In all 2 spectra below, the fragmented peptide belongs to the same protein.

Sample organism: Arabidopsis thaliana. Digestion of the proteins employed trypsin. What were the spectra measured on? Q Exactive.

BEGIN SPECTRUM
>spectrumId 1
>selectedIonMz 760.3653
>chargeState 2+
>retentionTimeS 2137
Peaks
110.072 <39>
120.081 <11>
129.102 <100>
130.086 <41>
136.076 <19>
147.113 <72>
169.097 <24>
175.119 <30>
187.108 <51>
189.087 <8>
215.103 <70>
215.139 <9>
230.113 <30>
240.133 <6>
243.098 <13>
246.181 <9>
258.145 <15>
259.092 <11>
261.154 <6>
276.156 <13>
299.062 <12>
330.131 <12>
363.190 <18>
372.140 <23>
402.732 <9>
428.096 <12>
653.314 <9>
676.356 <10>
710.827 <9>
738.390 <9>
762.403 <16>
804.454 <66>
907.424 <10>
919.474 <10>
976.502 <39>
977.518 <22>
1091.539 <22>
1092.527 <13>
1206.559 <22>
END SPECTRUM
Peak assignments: 147.113 (y1 +K); 276.156 (y2 +E); 363.190 (y3 +S); 804.454 (y7); 402.732 (y7++); 919.474 (y8 +N[+0.9840]); 976.502 (y9 +G); 1091.539 (y10 +D); 1206.559 (y11 +D); 653.314 (y12++ +V); 710.827 (y13++ +D); 215.103 (b2 +VD); 129.102 (y1-H2O); 130.086 (y1-NH3); 258.145 (y2-H2O); 187.108 (a2); 330.131 (int. DVD)
Putative IDs: {"VDVDDGN[+0.9840]SRVVSEK": "99%"}

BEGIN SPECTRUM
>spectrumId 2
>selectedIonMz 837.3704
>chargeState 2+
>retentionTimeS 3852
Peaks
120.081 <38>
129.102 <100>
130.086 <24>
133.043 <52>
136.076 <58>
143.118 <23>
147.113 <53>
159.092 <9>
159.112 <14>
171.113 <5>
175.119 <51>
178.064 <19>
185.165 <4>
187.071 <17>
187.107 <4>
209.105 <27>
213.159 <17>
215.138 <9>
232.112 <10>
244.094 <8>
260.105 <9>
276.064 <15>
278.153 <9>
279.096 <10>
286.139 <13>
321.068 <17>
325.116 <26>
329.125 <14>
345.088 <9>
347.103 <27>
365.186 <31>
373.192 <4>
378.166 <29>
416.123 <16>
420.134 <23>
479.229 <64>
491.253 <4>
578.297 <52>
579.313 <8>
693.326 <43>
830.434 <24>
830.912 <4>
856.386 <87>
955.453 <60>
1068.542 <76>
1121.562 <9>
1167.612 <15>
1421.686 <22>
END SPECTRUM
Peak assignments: 147.113 (y1 +K); 278.153 (y2 +M); 365.186 (y3 +S); 479.229 (y4 +N); 578.297 (y5 +V); 693.326 (y6 +D); 856.386 (y7 +Y); 955.453 (y8 +V); 1068.542 (y9 +L); 1167.612 (y10 +V); 187.071 (b2 +AD); 347.103 (b3 +C[+57.0215]); 129.102 (y1-H2O); 130.086 (y1-NH3); 185.165 (int. VL-CO); 213.159 (int. VL); 232.112 (int. C[+57.0215]V-CO); 260.105 (int. C[+57.0215]V); 276.064 (int. DC[+57.0215]); 279.096 (int. YD); 321.068 (int. C[+57.0215]C[+57.0215]); 373.192 (int. C[+57.0215]VL); 378.166 (int. VYD); 420.134 (int. C[+57.0215]C[+57.0215]V); 491.253 (int. LVYD); 133.043 (immonium C(cam)); 136.076 (immonium Y)
Putative IDs: {"ADC[+57.0215]C[+57.0215]VLVYDVNSMK": "99%"}

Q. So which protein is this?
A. Ras-related protein RABG3f (RABG3F, Q9LS94).

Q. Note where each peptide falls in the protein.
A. ADCCVLVYDVNSMK (81-94), VDVDDGNSRVVSEK (127-140).

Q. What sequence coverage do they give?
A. Coverage: 28 of 206 residues, 14%.